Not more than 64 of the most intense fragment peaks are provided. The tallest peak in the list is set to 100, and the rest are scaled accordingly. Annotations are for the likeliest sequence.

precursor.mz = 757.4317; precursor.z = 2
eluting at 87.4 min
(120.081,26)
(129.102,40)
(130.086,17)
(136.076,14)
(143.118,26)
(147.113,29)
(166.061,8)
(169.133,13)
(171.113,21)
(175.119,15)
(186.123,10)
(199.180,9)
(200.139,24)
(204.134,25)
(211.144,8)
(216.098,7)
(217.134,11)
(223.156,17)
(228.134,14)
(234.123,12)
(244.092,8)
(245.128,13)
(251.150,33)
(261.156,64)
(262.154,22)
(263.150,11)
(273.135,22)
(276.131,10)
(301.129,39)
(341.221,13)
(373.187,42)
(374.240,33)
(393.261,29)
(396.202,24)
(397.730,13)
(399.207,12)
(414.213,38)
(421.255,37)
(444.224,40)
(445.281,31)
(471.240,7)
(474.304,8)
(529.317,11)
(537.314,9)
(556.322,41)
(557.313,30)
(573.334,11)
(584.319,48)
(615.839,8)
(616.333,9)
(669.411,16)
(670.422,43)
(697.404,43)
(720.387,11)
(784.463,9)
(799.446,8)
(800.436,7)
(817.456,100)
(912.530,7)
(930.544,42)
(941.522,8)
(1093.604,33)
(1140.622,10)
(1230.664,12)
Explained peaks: y1 = 147.113, y2 = 204.134, y3 = 261.156, y4 = 374.240, y5 = 445.281, y6 = 573.334, y8 = 817.456, y9 = 930.544, y10 = 1093.604, y11 = 1230.664, y11²⁺ = 615.839, b2 = 171.113, b4 = 421.255, b5 = 584.319, b6 = 697.404, b7²⁺ = 397.730, b8 = 941.522, b10 = 1140.622, y1-H2O = 129.102, y1-NH3 = 130.086, y2-H2O = 186.123, y8-NH3 = 800.436, a2 = 143.118, a4 = 393.261, a5 = 556.322, a6 = 669.411, int(LP) = 211.144, int(PF-CO) = 217.134, int(LH-CO) = 223.156, int(LGG) = 228.134, int(PF) = 245.128, int(LH) = 251.150, int(HY-CO) = 273.135, int(HY) = 301.129, int(PFQ) = 373.187, int(LHY) = 414.213, int(PFQA) = 444.224, int(PFQAL) = 557.313, imm(F) = 120.081, imm(Y) = 136.076
Hits:
#1 GILHYLPFQALGGK, probability 0.99
Modified residues: none | Formula: C73H112N18O17 | Theoretical neutral mass: 1512.8453 Da | Error: +2.4 ppm | Explained intensity: 78% | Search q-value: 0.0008 | Source protein: Mucin-2 (Fcgbpl1, E9PVG8) | Protein positions: 530-543 | Taxon: Mus musculus | Observed mass: 1512.849 Da | Cleavage: one end was not made by the enzyme | Stretches of unproven order: G1-I2

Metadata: The sample under study is from Mus musculus. Sample details: material: prostate; treatment: untreated; time: 8 weeks. Proteins were proteolysed with trypsin. Instrument used: Q Exactive. Fragmentation used: HCD.